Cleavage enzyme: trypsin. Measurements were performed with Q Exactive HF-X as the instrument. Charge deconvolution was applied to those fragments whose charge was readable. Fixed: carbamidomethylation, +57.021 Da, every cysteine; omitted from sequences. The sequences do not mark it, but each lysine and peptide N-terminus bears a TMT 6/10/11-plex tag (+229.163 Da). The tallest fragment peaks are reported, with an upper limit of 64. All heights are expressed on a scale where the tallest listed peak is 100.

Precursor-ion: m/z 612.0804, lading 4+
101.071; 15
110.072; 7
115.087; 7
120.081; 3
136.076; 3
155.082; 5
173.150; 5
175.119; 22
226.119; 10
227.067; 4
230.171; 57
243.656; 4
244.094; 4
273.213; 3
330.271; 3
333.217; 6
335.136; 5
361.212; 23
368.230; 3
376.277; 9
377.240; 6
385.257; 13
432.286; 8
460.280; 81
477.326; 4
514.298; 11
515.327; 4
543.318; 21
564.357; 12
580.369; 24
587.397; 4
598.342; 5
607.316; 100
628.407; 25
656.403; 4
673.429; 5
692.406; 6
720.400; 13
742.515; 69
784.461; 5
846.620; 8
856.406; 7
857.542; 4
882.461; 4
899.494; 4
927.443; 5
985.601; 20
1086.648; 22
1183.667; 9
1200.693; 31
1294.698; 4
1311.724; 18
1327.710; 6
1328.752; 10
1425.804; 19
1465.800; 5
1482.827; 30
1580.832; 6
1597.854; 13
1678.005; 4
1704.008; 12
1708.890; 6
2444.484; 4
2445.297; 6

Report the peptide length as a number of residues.
18 residues.

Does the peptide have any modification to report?
Yes, it carries oxidation on M3.

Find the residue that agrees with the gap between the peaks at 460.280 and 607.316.
Here the gap is 147.036, a match for methionine (M) with oxidation with its residue mass of 147.035.

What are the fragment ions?
y1 +R = 175.12, y3 +PL = 385.26, y4 +K = 742.52, y5 +D = 857.54, y7 +GA = 985.60, y8 +T = 1086.65, y9 +N = 1200.69, y10 +Q = 1328.75, y11 +P = 1425.80, y12 +G = 1482.83, y13 +D = 1597.85, b1 +M = 361.21, b2 +V = 460.28, b3 +M(ox) = 607.32, b4 +I = 720.40, y3-17 = 368.23, y9-17 = 1183.67, y10-17 = 1311.72, y12-17 = 1465.80, y13-17 = 1580.83, y14-17 = 1708.89, b3-64 = 543.32, b4-64 = 656.40, b5-64 = 784.46, b6-64 = 899.49, a1 = 333.22, a2 = 432.29, a4 = 692.41, prec = 2445.30, internal-GP = 155.08, internal-PQ = 226.12, internal-QD = 244.09, Imm-Q = 101.07, cleaved tag = 230.17

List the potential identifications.
1. MVM(ox)IQDGPQNTGADKPLR [99%]

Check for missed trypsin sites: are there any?
Missed cleavages: none.

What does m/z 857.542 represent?
Ion: y5. m/z: 857.542. Corresponds to the last 5 residues (DKPLR), charge 1+.

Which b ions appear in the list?
b1, b2, b3 and b4.